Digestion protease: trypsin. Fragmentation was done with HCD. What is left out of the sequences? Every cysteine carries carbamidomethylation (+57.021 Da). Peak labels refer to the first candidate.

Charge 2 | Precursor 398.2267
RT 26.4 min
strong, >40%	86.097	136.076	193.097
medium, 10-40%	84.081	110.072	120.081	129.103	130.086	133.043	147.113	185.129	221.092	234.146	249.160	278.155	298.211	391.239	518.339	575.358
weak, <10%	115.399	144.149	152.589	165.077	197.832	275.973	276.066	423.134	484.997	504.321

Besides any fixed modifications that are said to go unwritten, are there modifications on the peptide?
None to report.

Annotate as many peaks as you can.
immonium K-NH3 84.081 | immonium L/I 86.097 | y1-H2O 129.103 | y1-NH3 130.086 | immonium Y 136.076 | y1 147.113 | AI internal 185.129 | a2 193.097 | b2 221.092 | y2 278.155 | AIL internal 298.211 | y3 391.239 | y4 504.321 | y5 575.358

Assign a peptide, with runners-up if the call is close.
GYAILMK 99%

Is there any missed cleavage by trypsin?
None.

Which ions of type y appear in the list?
y1, y2, y3, y4 and y5.

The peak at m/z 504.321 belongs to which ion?
The signal at m/z 504.321 is annotated y4: the last 4 residues (ILMK), charge 1+.